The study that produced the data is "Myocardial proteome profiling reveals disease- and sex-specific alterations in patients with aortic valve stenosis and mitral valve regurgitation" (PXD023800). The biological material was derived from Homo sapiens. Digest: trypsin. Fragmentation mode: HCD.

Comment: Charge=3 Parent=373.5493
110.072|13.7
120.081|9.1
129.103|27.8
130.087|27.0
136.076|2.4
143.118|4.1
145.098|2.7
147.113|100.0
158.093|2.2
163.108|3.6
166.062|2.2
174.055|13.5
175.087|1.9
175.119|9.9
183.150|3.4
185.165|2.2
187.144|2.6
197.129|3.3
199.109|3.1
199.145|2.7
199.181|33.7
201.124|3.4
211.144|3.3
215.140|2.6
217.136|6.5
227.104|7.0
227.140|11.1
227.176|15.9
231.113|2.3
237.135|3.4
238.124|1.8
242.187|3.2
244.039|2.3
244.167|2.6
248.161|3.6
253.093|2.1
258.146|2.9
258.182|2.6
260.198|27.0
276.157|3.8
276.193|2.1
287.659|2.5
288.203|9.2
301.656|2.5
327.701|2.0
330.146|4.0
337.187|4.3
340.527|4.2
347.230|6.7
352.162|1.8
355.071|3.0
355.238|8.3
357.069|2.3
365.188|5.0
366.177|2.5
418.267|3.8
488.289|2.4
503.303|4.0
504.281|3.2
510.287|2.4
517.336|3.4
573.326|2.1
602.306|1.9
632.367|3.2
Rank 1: VHDLHVGITK
Posterior probability: 0.99
Runners-up: n/a
Molecular formula: C50H83N15O14; Calculated monoisotopic mass: 1117.6244 Da; Intensity explained: 44%; Backbone bonds with an ion: 8 of 9; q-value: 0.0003; Source protein: Obscurin (OBSCN, Q5VST9); Observed mass: 1117.626 Da
Assigned peaks:
- 147.11: y1
- 248.16: y2
- 418.27: y4
- 517.34: y5
- 327.70: y6++
- 510.29: y9++
- 340.53: y9+++
- 237.14: b2
- 352.16: b3
- 602.31: b5
- 301.66: b5++
- 129.10: y1-H2O
- 130.09: y1-NH3
- 201.12: y4-NH3++
- 366.18: HDL internal
- 110.07: immonium H